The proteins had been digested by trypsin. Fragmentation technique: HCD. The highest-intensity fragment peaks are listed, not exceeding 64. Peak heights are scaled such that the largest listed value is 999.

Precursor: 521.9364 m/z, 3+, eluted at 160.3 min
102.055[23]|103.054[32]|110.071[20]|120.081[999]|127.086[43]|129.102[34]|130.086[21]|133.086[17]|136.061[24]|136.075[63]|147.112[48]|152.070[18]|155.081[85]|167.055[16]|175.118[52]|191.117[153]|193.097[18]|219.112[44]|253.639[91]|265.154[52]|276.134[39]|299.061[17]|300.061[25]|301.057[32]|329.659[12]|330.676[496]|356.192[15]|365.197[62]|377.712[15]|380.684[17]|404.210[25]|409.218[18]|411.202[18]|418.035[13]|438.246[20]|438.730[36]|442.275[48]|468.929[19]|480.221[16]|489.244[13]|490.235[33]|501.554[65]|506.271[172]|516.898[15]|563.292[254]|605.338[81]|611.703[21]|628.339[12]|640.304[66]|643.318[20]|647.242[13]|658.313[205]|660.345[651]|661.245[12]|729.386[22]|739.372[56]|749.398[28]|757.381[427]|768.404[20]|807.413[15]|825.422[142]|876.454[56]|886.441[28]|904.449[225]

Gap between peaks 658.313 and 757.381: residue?
With a residue mass of 99.068, valine (V) matches the gap of 99.068.

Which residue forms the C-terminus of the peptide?
Arginine [R].

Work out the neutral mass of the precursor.
Neutral mass: 1562.787 Da; formula: (m/z − 1.00728) × 3.

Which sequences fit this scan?
1. EGLRSDVFPGPSFR (0.99)

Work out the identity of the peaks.
m/z 102.055: a1
m/z 120.081: Imm-F
m/z 127.086: int. PG-CO
m/z 155.081: int. PG
m/z 175.118: y1
m/z 253.639: y4^2
m/z 329.659: b6^2
m/z 330.676: y6^2
m/z 404.210: y7^2
m/z 409.218: y3
m/z 438.246: b4-H2O
m/z 489.244: y4-NH3
m/z 506.271: y4
m/z 563.292: y5
m/z 640.304: b6-H2O
m/z 643.318: y6-NH3
m/z 658.313: b6
m/z 660.345: y6
m/z 729.386: a7
m/z 739.372: b7-H2O
m/z 757.381: b7
m/z 807.413: y7
m/z 876.454: a8
m/z 886.441: b8-H2O
m/z 904.449: b8